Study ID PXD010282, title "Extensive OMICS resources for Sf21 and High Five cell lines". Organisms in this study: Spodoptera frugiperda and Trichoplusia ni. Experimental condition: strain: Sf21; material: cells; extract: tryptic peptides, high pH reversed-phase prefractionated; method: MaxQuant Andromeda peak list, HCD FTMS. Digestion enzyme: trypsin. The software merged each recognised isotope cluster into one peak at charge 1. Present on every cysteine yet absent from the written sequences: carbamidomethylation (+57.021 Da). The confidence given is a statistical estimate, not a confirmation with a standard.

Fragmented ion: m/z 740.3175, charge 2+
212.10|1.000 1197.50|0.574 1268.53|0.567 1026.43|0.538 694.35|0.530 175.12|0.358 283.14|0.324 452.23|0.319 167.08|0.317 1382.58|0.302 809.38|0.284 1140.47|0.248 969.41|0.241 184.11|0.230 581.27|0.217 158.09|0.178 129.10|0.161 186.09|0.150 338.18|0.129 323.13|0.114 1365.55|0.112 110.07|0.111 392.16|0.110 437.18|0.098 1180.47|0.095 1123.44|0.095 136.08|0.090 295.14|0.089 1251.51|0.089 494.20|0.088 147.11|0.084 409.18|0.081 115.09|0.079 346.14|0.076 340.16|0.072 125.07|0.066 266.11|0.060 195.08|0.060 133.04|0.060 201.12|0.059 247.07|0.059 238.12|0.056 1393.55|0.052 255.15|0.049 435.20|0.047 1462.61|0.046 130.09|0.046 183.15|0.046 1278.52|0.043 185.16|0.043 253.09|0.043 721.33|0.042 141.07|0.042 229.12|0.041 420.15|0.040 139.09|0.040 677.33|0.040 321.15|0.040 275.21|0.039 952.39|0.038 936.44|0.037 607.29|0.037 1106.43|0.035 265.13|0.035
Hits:
1. PNAGNGCDLENYR	99%
Elemental formula: C59H90N20O23S
Monoisotopic mass: 1478.6208 Da
Matched intensity: 79%
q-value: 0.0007
Ion assignments:
175.12: y1
338.18: y2
452.23: y3
581.27: y4
694.35: y5
809.38: y6
969.41: y7
1026.43: y8
1140.47: y9
1197.50: y10
1268.53: y11
1382.58: y12
212.10: b2
283.14: b3
340.16: b4
158.09: y1-NH3
321.15: y2-NH3
435.20: y3-NH3
952.39: y7-NH3
1123.44: y9-NH3
1180.47: y10-NH3
1251.51: y11-NH3
1365.55: y12-NH3
195.08: b2-NH3
265.13: b3-H2O
266.11: b3-NH3
323.13: b4-NH3
437.18: b5-NH3
494.20: b6-NH3
184.11: a2
255.15: a3
186.09: int(NA)
201.12: int(DL-CO)
229.12: int(DL)
133.04: Imm-C(cam)
136.08: Imm-Y